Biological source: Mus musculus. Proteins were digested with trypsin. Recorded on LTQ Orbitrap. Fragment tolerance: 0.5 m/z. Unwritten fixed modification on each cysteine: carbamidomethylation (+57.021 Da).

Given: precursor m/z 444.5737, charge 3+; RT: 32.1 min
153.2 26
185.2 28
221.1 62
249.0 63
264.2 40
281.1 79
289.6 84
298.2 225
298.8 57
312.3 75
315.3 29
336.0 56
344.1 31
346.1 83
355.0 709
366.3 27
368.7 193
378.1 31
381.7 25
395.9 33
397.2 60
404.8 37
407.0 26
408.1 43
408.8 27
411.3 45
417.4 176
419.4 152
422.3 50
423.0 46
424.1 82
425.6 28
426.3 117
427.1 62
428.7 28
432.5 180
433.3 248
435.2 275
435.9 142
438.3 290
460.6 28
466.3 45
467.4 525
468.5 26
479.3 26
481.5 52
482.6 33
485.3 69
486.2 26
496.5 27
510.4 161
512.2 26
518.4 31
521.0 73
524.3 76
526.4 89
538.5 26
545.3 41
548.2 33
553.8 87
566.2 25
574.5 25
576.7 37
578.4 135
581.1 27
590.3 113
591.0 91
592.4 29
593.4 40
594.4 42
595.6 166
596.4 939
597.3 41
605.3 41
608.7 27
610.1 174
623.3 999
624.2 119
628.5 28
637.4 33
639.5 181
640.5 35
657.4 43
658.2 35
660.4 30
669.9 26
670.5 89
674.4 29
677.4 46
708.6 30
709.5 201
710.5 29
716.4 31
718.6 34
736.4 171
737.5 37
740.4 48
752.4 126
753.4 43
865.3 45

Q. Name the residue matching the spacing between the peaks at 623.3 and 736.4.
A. Difference 113.1, in line with leucine or isoleucine (L/I) (residue mass 113.1).

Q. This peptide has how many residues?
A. Number of residues: 11.

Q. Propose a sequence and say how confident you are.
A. ISHGEVLEWQK(+6)
Match confidence: 0.99

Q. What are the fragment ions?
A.
b6+ 623.3
y4+ 596.4
y5++ 355.0
y3+ 467.4
b8++ 433.3
y5+ 709.5
b7++ 368.7
y10++ 610.1
b7+ 736.4
y4-H2O+ 578.4
b6+ isotope 624.2
b10++ 590.3
b9++ 526.4
b5+ 524.3
y4+ isotope 597.3
b7+ isotope 737.5
y5+ isotope 710.5
y1+ 153.2
y3+ isotope 468.5